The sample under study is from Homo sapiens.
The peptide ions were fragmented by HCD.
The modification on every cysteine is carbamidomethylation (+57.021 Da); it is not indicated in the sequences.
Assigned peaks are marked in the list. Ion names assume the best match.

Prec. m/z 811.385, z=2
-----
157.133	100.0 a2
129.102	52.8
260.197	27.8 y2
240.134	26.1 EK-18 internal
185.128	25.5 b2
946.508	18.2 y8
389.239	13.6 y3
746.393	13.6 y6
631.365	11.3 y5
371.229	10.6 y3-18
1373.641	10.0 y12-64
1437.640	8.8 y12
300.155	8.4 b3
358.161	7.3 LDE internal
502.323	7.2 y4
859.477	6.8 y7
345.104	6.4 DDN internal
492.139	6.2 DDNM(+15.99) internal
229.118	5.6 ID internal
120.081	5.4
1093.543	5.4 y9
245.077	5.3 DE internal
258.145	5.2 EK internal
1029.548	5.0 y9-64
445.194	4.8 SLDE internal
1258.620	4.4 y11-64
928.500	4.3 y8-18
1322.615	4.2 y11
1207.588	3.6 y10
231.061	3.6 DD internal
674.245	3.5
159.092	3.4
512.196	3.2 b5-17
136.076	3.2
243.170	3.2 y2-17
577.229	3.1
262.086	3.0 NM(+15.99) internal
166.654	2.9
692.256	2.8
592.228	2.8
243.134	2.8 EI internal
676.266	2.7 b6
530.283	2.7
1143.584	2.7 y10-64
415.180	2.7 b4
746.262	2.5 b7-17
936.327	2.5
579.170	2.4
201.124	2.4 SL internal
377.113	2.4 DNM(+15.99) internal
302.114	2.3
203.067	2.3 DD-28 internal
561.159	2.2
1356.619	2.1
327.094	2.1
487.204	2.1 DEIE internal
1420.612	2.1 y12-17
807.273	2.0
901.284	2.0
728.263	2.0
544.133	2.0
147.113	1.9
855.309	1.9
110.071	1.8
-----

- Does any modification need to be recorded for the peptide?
  Yes, the following: oxidation on M6.

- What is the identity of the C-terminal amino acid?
  Residue: leucine or isoleucine (L/I).

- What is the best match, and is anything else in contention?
  AIDDNM(+15.99)SLDEIEKL
Confidence in the match: confident, 99%